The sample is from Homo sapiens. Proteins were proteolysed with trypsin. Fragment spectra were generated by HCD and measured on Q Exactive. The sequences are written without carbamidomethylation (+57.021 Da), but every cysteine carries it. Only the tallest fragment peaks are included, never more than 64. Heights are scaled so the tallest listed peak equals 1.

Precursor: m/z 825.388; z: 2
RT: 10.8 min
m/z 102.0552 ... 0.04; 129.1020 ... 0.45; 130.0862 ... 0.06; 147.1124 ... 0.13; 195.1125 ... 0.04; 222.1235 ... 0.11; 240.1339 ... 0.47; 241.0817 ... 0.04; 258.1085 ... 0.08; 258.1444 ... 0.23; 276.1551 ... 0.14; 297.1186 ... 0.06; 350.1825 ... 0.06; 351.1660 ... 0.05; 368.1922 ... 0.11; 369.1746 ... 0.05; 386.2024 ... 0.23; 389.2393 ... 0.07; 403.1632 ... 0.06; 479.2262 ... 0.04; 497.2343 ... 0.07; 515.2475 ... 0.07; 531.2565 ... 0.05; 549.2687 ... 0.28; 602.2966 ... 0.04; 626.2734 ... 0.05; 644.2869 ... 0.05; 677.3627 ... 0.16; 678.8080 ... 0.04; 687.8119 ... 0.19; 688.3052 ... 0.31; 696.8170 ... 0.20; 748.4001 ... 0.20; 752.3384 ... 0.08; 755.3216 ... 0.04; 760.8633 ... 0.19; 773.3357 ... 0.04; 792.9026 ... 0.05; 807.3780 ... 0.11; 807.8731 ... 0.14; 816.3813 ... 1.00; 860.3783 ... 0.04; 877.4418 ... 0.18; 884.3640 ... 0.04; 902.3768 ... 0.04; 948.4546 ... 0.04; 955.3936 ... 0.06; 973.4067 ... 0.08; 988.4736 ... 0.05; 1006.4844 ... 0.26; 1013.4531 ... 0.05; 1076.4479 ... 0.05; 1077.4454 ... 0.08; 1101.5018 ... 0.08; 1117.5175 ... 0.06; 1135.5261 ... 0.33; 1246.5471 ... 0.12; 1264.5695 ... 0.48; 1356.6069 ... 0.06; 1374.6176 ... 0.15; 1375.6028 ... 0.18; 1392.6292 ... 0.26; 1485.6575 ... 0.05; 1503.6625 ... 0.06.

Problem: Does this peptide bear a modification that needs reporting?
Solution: Modifications to report: none.

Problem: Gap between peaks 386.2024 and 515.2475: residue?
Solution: The gap comes to 129.0451. The residue that fits is glutamate (E), residue mass 129.0426.

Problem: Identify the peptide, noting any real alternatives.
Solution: EKQEEEEAKCLEK
Certainty: 99%

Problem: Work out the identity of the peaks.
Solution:
102.0552,a(1)
129.1020,y(1)-H2O
130.0862,y(1)-NH3
147.1124,y(1)
240.1339,b(2)-H2O
258.1085,QE internal
258.1444,b(2)
276.1551,y(2)
368.1922,b(3)-H2O
369.1746,b(3)-NH3
386.2024,b(3)
389.2393,y(3)
403.1632,CLE internal
497.2343,b(4)-H2O
515.2475,b(4)
531.2565,y(4)-H2O
549.2687,y(4)
626.2734,b(5)-H2O
644.2869,b(5)
677.3627,y(5)
678.8080,b(11)-H2O²⁺
687.8119,b(11)²⁺
688.3052,y(11)-NH3²⁺
696.8170,y(11)²⁺
748.4001,y(6)
752.3384,b(12)²⁺
755.3216,b(6)-H2O
760.8633,y(12)²⁺
773.3357,b(6)
816.3813,parent-H2O²⁺
877.4418,y(7)
884.3640,b(7)-H2O
902.3768,b(7)
955.3936,b(8)-H2O
973.4067,b(8)
988.4736,y(8)-H2O
1006.4844,y(8)
1101.5018,b(9)
1117.5175,y(9)-H2O
1135.5261,y(9)
1264.5695,y(10)
1356.6069,b(11)-H2O
1374.6176,b(11)
1375.6028,y(11)-NH3
1392.6292,y(11)
1485.6575,b(12)-H2O
1503.6625,b(12)

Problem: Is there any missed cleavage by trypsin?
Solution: 2, located after K2 and K9.

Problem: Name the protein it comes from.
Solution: E3 ubiquitin-protein ligase HUWE1 (HUWE1, Q7Z6Z7), residues 1412 to 1424.

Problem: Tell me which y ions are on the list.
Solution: y1, y2, y3, y4, y5, y6, y7, y8, y9, y10, y11 and y12.